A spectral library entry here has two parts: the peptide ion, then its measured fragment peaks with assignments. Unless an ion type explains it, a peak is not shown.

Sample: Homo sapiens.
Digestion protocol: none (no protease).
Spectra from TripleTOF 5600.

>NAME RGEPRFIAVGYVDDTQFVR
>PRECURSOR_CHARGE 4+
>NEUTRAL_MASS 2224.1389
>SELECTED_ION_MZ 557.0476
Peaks
• (120.082,0.08) <Imm-F>
• (136.075,0.35) <Imm-Y>
• (175.115,0.09) <y1>
• (221.096,0.05) <int. GY>
• (230.117,0.05) <int. TQ>
• (274.186,0.07) <y2>
• (315.177,0.06) <a3>
• (343.173,0.13) <b3>
• (421.256,0.27) <y3>
• (532.285,0.06) <y4-NH3>
• (549.318,0.22) <y4>
• (596.321,0.08) <b5>
• (650.357,0.13) <y5>
• (747.383,0.05) <y6-H2O>
• (765.388,0.12) <y6>
• (862.410,0.08) <y7-H2O>
• (880.421,0.38) <y7>
• (899.525,0.08) <a8>
• (927.517,0.14) <b8>
• (998.601,0.08) <a9>
• (1026.582,0.14) <b9>
• (1055.609,0.06) <a10>
• (1066.592,0.06) <b10-NH3>
• (1083.600,0.86) <b10>
• (1218.664,0.46) <a11>
• (1246.675,1.00) <b11>
• (1345.751,0.13) <b12>
• (1460.761,0.22) <b13>
• (1575.784,0.19) <b14>
Probability: 0.99

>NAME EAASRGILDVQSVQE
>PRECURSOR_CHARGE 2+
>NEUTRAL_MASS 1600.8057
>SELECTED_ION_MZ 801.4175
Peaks
• (187.106,0.09) <int. SV>
• (228.133,0.16) <int. VQ>
• (258.107,0.70) <y2-H2O>
• (259.095,0.18) <y2-NH3>
• (276.120,0.40) <y2>
• (462.222,0.07) <y4>
• (572.275,0.11) <b6>
• (605.316,0.15) <b12-H2O++>
• (614.314,0.10) <b12++>
• (657.375,0.15) <a7>
• (667.356,0.10) <b7-H2O>
• (685.365,0.17) <b7>
• (780.438,0.08) <b8-H2O>
• (798.448,0.09) <b8>
• (895.460,0.10) <b9-H2O>
• (913.483,1.00) <b9>
• (1012.538,0.14) <b10>
• (1140.606,0.35) <b11>
• (1209.620,0.14) <b12-H2O>
• (1227.622,0.10) <b12>
• (1298.714,0.21) <a13>
• (1308.672,0.11) <b13-H2O>
• (1326.710,0.32) <b13>
• (1601.802,0.13) <p>
Probability: 0.99